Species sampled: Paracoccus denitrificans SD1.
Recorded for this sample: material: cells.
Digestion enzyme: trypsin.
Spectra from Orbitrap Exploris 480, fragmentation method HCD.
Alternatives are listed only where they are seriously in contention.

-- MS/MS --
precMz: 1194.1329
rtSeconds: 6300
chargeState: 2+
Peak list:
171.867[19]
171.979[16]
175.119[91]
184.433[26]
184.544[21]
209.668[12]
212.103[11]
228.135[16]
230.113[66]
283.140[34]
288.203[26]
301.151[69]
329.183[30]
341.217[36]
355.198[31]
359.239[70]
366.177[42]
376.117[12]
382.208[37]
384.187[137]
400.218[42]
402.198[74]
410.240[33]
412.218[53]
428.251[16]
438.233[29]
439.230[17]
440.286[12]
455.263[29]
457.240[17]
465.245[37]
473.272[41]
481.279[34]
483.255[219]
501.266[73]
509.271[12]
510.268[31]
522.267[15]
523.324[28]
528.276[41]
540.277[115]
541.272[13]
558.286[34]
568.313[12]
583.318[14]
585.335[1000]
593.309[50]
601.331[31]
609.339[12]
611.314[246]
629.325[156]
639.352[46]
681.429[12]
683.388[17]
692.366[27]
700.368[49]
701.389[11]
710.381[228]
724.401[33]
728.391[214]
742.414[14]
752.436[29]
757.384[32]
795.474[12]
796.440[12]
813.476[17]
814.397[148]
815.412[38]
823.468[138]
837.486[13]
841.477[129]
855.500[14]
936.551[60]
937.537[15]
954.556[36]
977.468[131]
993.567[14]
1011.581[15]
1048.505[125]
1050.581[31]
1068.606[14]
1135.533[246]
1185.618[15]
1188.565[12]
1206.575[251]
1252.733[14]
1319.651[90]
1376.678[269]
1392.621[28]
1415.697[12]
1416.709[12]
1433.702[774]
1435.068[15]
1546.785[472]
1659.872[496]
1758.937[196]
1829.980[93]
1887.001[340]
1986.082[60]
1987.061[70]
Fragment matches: {"175.119": "y(1)", "288.203": "y(2)", "359.239": "y(3)", "585.335": "y(5)", "700.368": "y(6)", "757.384": "y(7)", "814.397": "y(8)", "977.468": "y(9)", "1048.505": "y(10)", "1135.533": "y(11)", "1206.575": "y(12)", "1319.651": "y(13)", "1376.678": "y(14)", "1433.702": "y(15)", "1546.785": "y(16)", "1659.872": "y(17)", "1758.937": "y(18)", "1829.980": "y(19)", "1887.001": "y(20)", "230.113": "b(3)", "301.151": "b(4)", "402.198": "b(5)", "501.266": "b(6)", "558.286": "b(7)", "629.325": "b(8)", "728.391": "b(9)", "841.477": "b(10)", "954.556": "b(11)", "1011.581": "b(12)", "1068.606": "b(13)", "1252.733": "b(15)", "568.313": "y(5)-NH3", "1188.565": "y(12)-H2O", "1415.697": "y(15)-H2O", "212.103": "b(3)-H2O", "283.140": "b(4)-H2O", "384.187": "b(5)-H2O", "483.255": "b(6)-H2O", "540.277": "b(7)-H2O", "611.314": "b(8)-H2O", "710.381": "b(9)-H2O", "823.468": "b(10)-H2O", "936.551": "b(11)-H2O", "993.567": "b(12)-H2O", "473.272": "a(6)", "601.331": "a(8)", "1185.618": "precursor-NH3(2+)", "228.135": "int(VGA)", "329.183": "int(ATVG)", "341.217": "int(GAVI)", "1416.709": "y(15)-H2O+i"}
Candidate: TGAATVGAVILGGLASAYGGDPEAIR
Assignment confidence: very high, 99%
PTMs: none
Molecular formula: C104H171N29O35
Mass error: +0.8 ppm
Explained intensity: 85%
Bond coverage: 22 of 25
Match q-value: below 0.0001
Protein match: Peptidase M48, Ste24p (Pden_2172, A1B420)
Protein positions: 161-186
Taxon: Paracoccus denitrificans
Observed mass: 2386.251 Da